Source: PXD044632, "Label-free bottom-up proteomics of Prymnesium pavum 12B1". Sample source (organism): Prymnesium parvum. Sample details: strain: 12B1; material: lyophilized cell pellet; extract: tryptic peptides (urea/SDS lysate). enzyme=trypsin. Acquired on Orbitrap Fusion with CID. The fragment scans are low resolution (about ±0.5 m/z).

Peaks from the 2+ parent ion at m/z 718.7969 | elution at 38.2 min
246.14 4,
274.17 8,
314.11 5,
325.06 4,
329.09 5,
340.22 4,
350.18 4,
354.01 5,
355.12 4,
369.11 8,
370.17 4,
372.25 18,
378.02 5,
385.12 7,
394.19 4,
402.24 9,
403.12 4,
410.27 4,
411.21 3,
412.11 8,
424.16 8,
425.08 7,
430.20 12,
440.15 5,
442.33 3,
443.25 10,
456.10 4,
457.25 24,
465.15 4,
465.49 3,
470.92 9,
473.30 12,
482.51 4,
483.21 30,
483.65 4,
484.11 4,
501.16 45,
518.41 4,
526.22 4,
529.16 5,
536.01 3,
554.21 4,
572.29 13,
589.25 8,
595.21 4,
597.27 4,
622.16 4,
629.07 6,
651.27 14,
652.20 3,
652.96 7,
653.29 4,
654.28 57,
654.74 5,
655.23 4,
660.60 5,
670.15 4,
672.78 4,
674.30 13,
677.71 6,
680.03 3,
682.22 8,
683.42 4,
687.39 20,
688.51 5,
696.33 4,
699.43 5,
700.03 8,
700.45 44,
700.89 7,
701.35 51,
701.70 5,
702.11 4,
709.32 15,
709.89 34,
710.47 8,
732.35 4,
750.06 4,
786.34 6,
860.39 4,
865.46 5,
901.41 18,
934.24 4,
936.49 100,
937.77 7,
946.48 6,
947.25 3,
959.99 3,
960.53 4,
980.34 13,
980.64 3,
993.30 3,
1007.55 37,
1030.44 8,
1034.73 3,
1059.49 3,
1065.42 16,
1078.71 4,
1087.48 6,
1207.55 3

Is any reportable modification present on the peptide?
No modification to report.

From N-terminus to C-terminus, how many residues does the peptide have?
13 amino acid residues.

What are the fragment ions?
- 246.14: y2+ +AR
- 457.25: y4+ +PN
- 572.29: y5+ +D
- 687.39: y6+ +D
- 786.34: y7+ +V
- 901.41: y8+ +D
- 1030.44: y9+ +E
- 1087.48: y10+ +G
- 350.18: b3+ +YDA
- 651.27: b6+ +GED
- 865.46: b8+ +VD
- 980.34: b9+ +D
- 732.35: b7-H2O+
- 1059.49: b10-H2O+
- 709.89: precursor-H2O++
- 652.20: b6+ 13C
- 688.51: y6+ 13C

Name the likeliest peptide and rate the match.
1. YDAGEDVDDPNAR, 99%

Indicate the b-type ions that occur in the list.
b3, b6, b8 and b9.

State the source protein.
DnaJ homolog subfamily C member 3 (AB1Y20_003470, A0AB34JEB1), residues 439 to 451 (other genes whose proteins hold it: 1).

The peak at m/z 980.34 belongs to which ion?
m/z 980.34 = b9+; the first 9 residues (YDAGEDVDD), charge 1+.

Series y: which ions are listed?
y2, y4, y5, y6, y7, y8, y9 and y10.